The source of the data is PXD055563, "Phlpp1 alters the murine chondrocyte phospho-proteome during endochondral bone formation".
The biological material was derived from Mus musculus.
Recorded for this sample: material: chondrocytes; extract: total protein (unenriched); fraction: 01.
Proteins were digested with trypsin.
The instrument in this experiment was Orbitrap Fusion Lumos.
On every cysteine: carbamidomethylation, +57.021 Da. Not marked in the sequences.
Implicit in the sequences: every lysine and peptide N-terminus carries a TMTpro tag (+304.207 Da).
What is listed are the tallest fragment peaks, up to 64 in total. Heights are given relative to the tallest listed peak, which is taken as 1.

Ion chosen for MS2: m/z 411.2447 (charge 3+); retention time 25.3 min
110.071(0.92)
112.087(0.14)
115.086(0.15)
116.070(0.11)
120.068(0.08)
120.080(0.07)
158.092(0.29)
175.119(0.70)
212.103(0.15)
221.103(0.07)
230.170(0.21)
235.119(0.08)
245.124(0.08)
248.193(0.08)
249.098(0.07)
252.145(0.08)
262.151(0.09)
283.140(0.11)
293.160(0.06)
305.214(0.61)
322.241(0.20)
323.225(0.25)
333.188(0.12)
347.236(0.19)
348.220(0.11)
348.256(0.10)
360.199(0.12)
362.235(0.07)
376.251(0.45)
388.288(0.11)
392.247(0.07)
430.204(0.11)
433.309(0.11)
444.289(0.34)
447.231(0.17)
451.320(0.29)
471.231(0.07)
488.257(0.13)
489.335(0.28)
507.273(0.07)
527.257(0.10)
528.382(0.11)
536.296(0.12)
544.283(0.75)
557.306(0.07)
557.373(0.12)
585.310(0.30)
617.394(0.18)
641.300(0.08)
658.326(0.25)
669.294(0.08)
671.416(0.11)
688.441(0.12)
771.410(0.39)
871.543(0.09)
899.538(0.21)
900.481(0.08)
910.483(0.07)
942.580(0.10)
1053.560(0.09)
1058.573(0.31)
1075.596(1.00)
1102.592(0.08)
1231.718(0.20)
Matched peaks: 112.087 -> R-NH3 immonium | 158.092 -> y1-NH3 | 175.119 -> y1 | 245.124 -> y2-NH3 | 262.151 -> y2 | 283.140 -> internal PNA | 305.214 -> cleaved tag | 333.188 -> y3 | 430.204 -> y4-NH3 | 447.231 -> y4 | 527.257 -> y5-NH3 | 544.283 -> y5 | 557.373 -> b2-NH3 | 641.300 -> y6-NH3 | 658.326 -> y6 | 671.416 -> b3-NH3 | 688.441 -> b3 | 771.410 -> y7 | 871.543 -> a5 | 899.538 -> b5 | 1231.718 -> precursor
Ranked matches:
- RLNPNASR: 99%
Formula: C45[13C]7H91N17[15N]2O15
Calculated mass: 1230.7118 Da
Mass error: +0.4 ppm
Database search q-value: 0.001
From protein: RNA-binding protein NOB1 (Nob1, Q8BW10)
Position in protein: 389-396
Precursor neutral mass: 1230.712 Da
Residues the ladder does not order: none